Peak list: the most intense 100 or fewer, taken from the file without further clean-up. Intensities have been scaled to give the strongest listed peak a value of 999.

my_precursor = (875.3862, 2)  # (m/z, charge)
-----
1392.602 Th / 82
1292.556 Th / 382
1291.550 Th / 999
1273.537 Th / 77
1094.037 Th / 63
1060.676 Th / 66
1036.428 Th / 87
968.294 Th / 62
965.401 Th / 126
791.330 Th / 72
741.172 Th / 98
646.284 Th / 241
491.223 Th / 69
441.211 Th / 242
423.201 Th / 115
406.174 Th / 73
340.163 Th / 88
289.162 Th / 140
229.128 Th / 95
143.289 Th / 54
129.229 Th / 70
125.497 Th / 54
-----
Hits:
- AGGATTPSAASSGAGDSDGGR - high, 90%
Modified residues: none
Formula: C66H108N24O32
Precursor error: +1.0 ppm
Matched intensity: 78%
Source protein: UBA/TS-N domain-containing protein (TGGT1_311690, S7USY4)
Organism: Toxoplasma gondii
Order not shown by the fragments: A1-T5, P7-A9, G13-D16, S17-D18, G19-R21
Annotation: 1291.55 y(15); 1292.56 y(15) iso1; 441.21 b(6)-H2O; 646.28 y(15)^2; 289.16 y(3); 965.40 y(11); 340.16 b(5)-H2O; 1036.43 y(12); 1392.60 y(16); 1273.54 y(15)-H2O; 791.33 y(9); 491.22 y(5)

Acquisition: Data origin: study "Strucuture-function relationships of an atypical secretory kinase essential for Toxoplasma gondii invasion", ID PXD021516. The sample is from Toxoplasma gondii GT1. Cleavage enzyme: trypsin. Data acquired on Q Exactive Plus.